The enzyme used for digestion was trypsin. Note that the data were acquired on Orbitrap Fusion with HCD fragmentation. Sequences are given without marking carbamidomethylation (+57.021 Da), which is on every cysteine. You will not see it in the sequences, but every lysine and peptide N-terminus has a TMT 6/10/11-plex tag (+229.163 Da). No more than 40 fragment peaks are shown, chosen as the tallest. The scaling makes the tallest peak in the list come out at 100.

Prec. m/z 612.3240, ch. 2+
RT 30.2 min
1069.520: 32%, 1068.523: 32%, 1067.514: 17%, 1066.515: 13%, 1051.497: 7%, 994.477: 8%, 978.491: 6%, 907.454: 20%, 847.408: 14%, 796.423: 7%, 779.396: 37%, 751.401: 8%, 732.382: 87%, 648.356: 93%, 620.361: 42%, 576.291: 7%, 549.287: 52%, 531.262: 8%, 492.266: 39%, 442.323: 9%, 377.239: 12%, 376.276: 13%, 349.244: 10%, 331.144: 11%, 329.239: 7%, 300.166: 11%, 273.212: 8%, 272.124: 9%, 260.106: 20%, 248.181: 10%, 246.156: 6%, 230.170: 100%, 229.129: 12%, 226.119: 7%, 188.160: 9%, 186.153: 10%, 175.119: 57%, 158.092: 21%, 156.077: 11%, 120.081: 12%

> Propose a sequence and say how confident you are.
FDGVMQAAR
Estimated confidence: very strong, 99%
Competing matches: none

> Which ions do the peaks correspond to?
120.08 is immonium F | 158.09 is y1-17 | 175.12 is y1 | 229.13 is y2-17 | 230.17 is whole tag | 246.16 is y2 | 260.11 is int(MQ) | 272.12 is int(DGV) | 300.17 is y3-17 | 331.14 is int(MQA) | 349.24 is a1 | 377.24 is b1 | 492.27 is b2 | 549.29 is b3 | 576.29 is y5 | 620.36 is a4 | 648.36 is b4 | 732.38 is y7 | 751.40 is a5 | 779.40 is b5 | 847.41 is y8 | 907.45 is b6 | 978.49 is b7

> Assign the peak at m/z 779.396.
The ion b5 gives the peak at m/z 779.396; it corresponds to the first 5 residues (FDGVM), charge 1+.

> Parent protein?
Hydroxymethylglutaryl-CoA lyase, mitochondrial (Hmgcl, P97519), residues 150 to 158.

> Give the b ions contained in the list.
b1, b2, b3, b4, b5, b6 and b7.